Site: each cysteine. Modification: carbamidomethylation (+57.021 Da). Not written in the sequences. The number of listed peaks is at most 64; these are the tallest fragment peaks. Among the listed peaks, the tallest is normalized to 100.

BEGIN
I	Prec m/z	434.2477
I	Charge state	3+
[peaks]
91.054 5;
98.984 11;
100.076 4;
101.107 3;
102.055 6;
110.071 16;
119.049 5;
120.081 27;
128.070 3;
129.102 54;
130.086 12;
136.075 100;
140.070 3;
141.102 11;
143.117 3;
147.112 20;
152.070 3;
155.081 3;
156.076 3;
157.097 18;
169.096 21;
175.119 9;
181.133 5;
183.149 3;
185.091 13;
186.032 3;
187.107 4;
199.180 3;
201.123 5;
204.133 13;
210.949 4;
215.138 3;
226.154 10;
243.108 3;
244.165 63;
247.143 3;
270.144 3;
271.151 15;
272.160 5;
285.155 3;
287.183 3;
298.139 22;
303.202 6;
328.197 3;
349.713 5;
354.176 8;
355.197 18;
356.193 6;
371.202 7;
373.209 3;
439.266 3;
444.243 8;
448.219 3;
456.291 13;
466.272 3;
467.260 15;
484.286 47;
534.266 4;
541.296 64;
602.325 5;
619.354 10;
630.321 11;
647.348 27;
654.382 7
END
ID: KAGNIYIPAEPK
Est. probability: 99%
Modifications: none | Calculated mass: 1299.7187 Da | Precursor error: +2.0 ppm | Cleavages seen: 8 of 11 | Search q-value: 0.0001
Peak assignments: Y immonium 136.075; y5 541.296; y2 244.165; y1-18 129.102; b5 484.286; b3-18^2 120.081; b6 647.348; internal PAE 298.139; internal PA 169.096; y1 147.112; y3-18 355.197; y5^2 271.151; b5-17 467.260; a5 456.291; y1-17 130.086; internal PA-28 141.102; b6-17 630.321; y2-18 226.154; a6 619.354; b4-17 354.176; y4 444.243; y6 654.382; b4 371.202; E immonium 102.055; internal AGNI 356.193; y3^2 187.107; a1 101.107; internal GNI 285.155; y3 373.209; internal GNIY 448.219; b5-18 466.272; internal AGN 243.108

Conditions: The study covers Aedes aegypti and Dengue virus. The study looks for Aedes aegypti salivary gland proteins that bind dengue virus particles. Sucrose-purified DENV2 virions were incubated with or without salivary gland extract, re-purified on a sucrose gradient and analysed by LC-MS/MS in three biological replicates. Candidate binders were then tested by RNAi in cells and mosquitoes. DENV2 virions grown in C6/36 cells, sucrose-gradient purified, incubated 1 h at 30 °C with or without salivary gland extract, re-purified, heat inactivated, precipitated, trypsin digested; LC-MS/MS on Orbitrap; Mascot/Scaffold search. Digestion enzyme: trypsin.